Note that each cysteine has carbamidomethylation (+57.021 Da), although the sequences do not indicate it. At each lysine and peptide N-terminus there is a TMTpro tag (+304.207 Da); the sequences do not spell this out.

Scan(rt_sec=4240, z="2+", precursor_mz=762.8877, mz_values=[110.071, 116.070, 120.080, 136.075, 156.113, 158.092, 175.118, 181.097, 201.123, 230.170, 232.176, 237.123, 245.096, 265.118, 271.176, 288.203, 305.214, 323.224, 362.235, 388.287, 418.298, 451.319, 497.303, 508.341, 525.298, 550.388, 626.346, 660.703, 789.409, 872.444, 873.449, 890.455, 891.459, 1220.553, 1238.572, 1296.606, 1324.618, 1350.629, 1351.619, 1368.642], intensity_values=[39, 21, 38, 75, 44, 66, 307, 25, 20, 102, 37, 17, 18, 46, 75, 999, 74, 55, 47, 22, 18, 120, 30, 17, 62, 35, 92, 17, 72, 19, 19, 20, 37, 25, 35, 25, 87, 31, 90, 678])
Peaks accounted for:
y1+ 175.118
y2+ 288.203
b1+ 362.235
b2+ 525.298
b3+ 626.346
b4+ 789.409
b5+ 890.455
y1-NH3+ 158.092
y2-NH3+ 271.176
b5-H2O+ 872.444
a2+ 497.303
internal-YT-CO 237.123
internal-YT 265.118
Imm-Y 136.075
tag ion 305.214
b5-H2O+ iso1 873.449
Putative peptide: GYTYTMTDIR
How sure: secure
Modifications: only the fixed ones
Bond coverage: 7 of 9
Source protein: Calpain-6 (Capn6, O35646)
Protein positions: 251-260
Species: Mus musculus
Observed mass: 1523.761 Da

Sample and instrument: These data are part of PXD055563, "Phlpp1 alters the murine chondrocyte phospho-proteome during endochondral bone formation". Species of origin: Mus musculus. The sample: material: chondrocytes; extract: total protein (unenriched); fraction: 02. Protein digestion was performed with trypsin. Run on Orbitrap Fusion Lumos.